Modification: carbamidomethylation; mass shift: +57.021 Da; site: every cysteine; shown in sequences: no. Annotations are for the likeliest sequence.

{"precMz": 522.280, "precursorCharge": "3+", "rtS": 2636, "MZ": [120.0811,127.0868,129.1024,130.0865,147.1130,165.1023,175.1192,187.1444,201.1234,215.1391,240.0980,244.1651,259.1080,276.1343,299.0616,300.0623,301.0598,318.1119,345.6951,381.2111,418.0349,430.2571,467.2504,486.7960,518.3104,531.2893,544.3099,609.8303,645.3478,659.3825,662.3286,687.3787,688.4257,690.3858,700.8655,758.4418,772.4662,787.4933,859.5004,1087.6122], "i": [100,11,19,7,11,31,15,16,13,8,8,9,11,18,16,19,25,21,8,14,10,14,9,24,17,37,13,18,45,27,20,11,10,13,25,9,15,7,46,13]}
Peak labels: 175.1192 (y1), 531.2893 (y4), 659.3825 (y5), 772.4662 (y6), 859.5004 (y7), 430.2571 (y7(2+)), 486.7960 (y8(2+)), 1087.6122 (y9), 544.3099 (y9(2+)), 609.8303 (y10(2+)), 645.3478 (y11(2+)), 276.1343 (b2), 700.8655 (y12-NH3(2+)), 259.1080 (b2-NH3), 201.1234 (int(IS)), 318.1119 (int(AMD)), 120.0811 (immonium F)
Assignment: FQAMDISLKENLR (confidence 0.99)
Mods: none; Theoretical neutral mass: 1563.8079 Da; Matched intensity: 60%; From protein: Cell division control protein 45 homolog (CDC45, O75419); Residues: 329-341; Neutral mass: 1563.818 Da; Stretches of unproven order: F1-Q2, E10-L12

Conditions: Material from Homo sapiens was analysed. The protein sample was treated with trypsin for digestion. Frag. method: HCD.